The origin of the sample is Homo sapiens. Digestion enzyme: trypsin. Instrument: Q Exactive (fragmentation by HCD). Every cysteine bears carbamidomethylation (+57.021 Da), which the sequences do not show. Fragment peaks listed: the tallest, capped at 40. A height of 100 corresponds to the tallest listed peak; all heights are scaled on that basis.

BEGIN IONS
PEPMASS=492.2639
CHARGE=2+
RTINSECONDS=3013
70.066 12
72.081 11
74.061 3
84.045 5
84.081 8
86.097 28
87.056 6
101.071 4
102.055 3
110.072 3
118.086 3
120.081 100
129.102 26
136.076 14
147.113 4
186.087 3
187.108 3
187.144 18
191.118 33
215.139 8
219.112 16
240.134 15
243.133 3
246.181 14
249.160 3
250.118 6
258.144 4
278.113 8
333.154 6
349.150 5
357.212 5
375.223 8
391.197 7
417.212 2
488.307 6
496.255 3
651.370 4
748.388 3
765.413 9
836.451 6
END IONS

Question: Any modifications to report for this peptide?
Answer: Modifications to report: none.

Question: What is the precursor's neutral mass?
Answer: Taking the proton mass 1.00728 off the m/z and then multiplying by 2 gives 982.513 Da.

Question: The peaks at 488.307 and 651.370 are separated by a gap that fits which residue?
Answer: For a gap of 163.063, the match is tyrosine (Y), with residue mass 163.063.

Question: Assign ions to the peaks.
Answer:
- 118.086: y1
- 246.181: y2
- 375.223: y3
- 488.307: y4
- 651.370: y5
- 765.413: y6
- 836.451: y7
- 219.112: b2
- 333.154: b3
- 357.212: y3-H2O
- 748.388: y6-NH3
- 191.118: a2
- 186.087: int. AN
- 215.139: int. IE-CO
- 240.134: int. EK-H2O
- 243.133: int. IE
- 250.118: int. NY-CO
- 258.144: int. EK
- 278.113: int. NY
- 349.150: int. ANY
- 391.197: int. NYI
- 72.081: V immonium
- 84.045: E-H2O immonium
- 84.081: K-NH3 immonium
- 86.097: L/I immonium
- 87.056: N immonium
- 102.055: E immonium
- 120.081: F immonium
- 136.076: Y immonium

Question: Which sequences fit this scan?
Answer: FANYIEKV - 0.99